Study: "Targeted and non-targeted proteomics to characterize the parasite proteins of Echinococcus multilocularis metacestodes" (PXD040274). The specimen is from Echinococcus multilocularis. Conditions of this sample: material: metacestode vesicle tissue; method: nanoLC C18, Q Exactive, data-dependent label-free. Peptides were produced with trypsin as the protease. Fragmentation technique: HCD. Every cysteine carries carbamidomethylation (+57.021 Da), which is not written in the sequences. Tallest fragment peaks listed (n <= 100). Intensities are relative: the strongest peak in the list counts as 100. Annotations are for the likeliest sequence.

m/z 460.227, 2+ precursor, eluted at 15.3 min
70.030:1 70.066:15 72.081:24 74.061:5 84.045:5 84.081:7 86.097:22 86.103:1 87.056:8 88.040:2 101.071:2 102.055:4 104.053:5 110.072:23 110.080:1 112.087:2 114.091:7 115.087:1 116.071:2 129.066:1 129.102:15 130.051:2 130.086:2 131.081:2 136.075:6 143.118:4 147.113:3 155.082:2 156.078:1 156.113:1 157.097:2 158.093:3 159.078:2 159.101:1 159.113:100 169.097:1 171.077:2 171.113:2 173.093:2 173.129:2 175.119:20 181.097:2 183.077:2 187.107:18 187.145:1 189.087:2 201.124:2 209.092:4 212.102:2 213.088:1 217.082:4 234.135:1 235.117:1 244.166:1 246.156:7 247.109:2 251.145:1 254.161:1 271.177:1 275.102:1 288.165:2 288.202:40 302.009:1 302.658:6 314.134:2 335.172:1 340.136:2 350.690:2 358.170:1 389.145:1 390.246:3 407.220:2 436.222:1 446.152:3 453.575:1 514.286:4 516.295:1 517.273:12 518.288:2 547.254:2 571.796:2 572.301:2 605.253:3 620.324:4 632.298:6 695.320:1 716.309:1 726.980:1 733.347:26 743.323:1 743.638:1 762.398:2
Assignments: y1+ at 175.119; y2+ at 288.202; y4+ at 517.273; y5+ at 632.298; y6+ at 733.347; b2+ at 187.107; y1-NH3+ at 158.093; y2-NH3+ at 271.177; y6-H2O++ at 358.170; b2-H2O+ at 169.097; a2+ at 159.113; internal VT-CO at 173.129; internal TD-CO at 189.087; internal VT at 201.124; internal TD at 217.082; internal TDND at 446.152; immonium V at 72.081; immonium T at 74.061; immonium L/I at 86.097; immonium N at 87.056; immonium D at 88.040; immonium R-NH3 at 112.087
Call: SVTDNDIR - near certain, 99%
Modified residues: none
Formula: C36H62N12O16
Intensity explained: 59%
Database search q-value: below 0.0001
Measured neutral mass: 918.439 Da